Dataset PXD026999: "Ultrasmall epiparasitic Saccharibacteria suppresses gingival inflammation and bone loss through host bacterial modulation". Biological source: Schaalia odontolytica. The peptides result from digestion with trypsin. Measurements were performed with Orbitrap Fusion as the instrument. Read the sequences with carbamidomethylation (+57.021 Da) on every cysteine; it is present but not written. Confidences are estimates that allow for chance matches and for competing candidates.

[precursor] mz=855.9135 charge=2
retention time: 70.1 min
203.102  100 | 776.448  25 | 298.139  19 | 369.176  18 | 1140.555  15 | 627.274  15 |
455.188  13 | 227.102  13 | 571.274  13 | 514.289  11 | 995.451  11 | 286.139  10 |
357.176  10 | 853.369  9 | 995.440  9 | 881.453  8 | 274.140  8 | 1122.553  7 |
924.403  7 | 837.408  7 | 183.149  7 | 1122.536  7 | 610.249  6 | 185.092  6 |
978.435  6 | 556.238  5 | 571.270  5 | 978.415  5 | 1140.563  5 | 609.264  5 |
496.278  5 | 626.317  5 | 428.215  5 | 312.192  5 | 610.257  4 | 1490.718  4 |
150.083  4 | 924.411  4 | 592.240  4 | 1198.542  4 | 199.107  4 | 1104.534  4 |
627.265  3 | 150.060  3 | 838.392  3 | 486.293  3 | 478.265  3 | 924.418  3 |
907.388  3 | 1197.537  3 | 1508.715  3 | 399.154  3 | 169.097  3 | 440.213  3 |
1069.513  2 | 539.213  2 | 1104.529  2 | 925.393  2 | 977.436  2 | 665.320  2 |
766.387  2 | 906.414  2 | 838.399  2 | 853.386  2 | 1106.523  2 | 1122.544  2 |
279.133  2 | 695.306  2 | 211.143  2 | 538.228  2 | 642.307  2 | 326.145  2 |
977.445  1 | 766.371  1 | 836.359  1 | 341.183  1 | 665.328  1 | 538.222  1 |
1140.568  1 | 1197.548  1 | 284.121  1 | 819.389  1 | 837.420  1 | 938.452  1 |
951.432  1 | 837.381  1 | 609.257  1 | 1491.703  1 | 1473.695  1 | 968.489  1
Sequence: TTTPIPNNETAPEAAPS (confidence 90%)
PTMs: none | Molecular formula: C72H115N19O29 | Calculated mass: 1709.8108 Da | Precursor error: +1.0 ppm | Explained intensity: 50% | Bond coverage: 6 of 16 | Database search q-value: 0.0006 | Measured neutral mass: 1709.812 Da | Specificity: one end was not made by the enzyme | Order taken from the database: T3-I5, P6-T10, P12-A14, P16-S17
Ions assigned: b2-H2O = 185.092; b2 = 203.102; y3 = 274.140; b3-H2O = 286.139; int(APE) = 298.139; int(TPI) = 312.192; int(PNN) = 326.145; int(APEA) = 369.176; int(PNNE) = 455.188; a5 = 486.293; b5-H2O = 496.278; b5 = 514.289; int(PNNET) = 556.238; y6 = 571.270; int(PNNETA) = 627.274; y7 = 642.307; int(PIPNNE) = 665.328; b9-NH3 = 951.432; b10 = 1069.513; b11-H2O = 1122.544; b11 = 1140.555; y12 = 1197.537; y12 13C = 1198.542; b15-H2O = 1490.718; b15-NH3 = 1491.703; b15 = 1508.715